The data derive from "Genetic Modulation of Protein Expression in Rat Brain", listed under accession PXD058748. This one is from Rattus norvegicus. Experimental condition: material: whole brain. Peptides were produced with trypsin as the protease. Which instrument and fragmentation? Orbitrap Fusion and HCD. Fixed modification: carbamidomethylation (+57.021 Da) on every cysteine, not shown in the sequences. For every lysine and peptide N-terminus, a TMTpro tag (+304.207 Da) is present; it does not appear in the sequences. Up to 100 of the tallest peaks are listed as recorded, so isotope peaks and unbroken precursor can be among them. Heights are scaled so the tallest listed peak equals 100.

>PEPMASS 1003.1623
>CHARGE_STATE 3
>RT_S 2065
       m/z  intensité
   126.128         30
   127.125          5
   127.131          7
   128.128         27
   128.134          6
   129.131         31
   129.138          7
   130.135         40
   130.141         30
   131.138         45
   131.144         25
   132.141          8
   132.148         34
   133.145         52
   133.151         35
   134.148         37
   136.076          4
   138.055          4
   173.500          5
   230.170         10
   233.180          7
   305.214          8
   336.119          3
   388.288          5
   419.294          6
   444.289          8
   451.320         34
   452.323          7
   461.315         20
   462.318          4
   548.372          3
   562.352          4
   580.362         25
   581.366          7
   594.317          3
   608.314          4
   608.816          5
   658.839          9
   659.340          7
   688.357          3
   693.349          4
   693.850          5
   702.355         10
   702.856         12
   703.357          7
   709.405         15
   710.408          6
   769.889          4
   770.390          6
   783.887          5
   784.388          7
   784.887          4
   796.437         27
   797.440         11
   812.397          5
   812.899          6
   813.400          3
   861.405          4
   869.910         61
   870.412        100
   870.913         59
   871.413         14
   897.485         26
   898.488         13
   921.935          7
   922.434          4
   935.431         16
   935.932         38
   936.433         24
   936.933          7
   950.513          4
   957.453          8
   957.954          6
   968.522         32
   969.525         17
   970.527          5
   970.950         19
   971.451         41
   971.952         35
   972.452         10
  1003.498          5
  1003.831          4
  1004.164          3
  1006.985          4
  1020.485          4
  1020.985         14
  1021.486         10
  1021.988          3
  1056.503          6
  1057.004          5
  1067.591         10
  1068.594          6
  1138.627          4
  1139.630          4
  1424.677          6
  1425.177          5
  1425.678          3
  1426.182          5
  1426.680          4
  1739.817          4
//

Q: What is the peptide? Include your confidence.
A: RPGPSQAGCTSYGDMAVATSEEK - very high

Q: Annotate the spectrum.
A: 126.128 -> tag reporter | 127.125 -> tag reporter | 127.131 -> tag reporter | 128.128 -> tag reporter | 128.134 -> tag reporter | 129.131 -> tag reporter | 129.138 -> tag reporter | 130.135 -> tag reporter | 130.141 -> tag reporter | 131.138 -> tag reporter | 131.144 -> tag reporter | 132.141 -> tag reporter | 132.148 -> tag reporter | 133.145 -> tag reporter | 133.151 -> tag reporter | 134.148 -> tag reporter | 136.076 -> immonium Y | 305.214 -> tag ion | 336.119 -> YGD internal | 451.320 -> y1 | 452.323 -> y1 isotope | 461.315 -> b1 | 462.318 -> b1 isotope | 562.352 -> y2-H2O | 580.362 -> y2 | 581.366 -> y2 isotope | 608.314 -> b9 2+ | 608.816 -> b9 2+ isotope | 658.839 -> b10 2+ | 659.340 -> b10 2+ isotope | 693.349 -> b11-H2O 2+ | 693.850 -> b11-H2O 2+ isotope | 702.355 -> b11 2+ | 702.856 -> b11 2+ isotope | 703.357 -> b11 2+ 2nd isotope | 709.405 -> y3 | 710.408 -> y3 isotope | 783.887 -> b12 2+ | 784.388 -> b12 2+ isotope | 784.887 -> b12 2+ 2nd isotope | 796.437 -> y4 | 797.440 -> y4 isotope | 812.397 -> b13 2+ | 812.899 -> b13 2+ isotope | 813.400 -> b13 2+ 2nd isotope | 861.405 -> b14-NH3 2+ | 869.910 -> b14 2+ | 870.412 -> b14 2+ isotope | 870.913 -> b14 2+ 2nd isotope | 871.413 -> b14 2+ 3rd isotope | 897.485 -> y5 | 898.488 -> y5 isotope | 935.431 -> b15 2+ | 950.513 -> y6-H2O | 968.522 -> y6 | 969.525 -> y6 isotope | 970.527 -> y6 2nd isotope | 970.950 -> b16 2+ | 971.451 -> b16 2+ isotope | 971.952 -> b16 2+ 2nd isotope | 972.452 -> b16 2+ 3rd isotope | 1020.485 -> b17 2+ | 1067.591 -> y7 | 1068.594 -> y7 isotope | 1138.627 -> y8 | 1139.630 -> y8 isotope | 1424.677 -> y11-NH3 | 1425.678 -> y11-NH3 isotope | 1426.680 -> y11-NH3 2nd isotope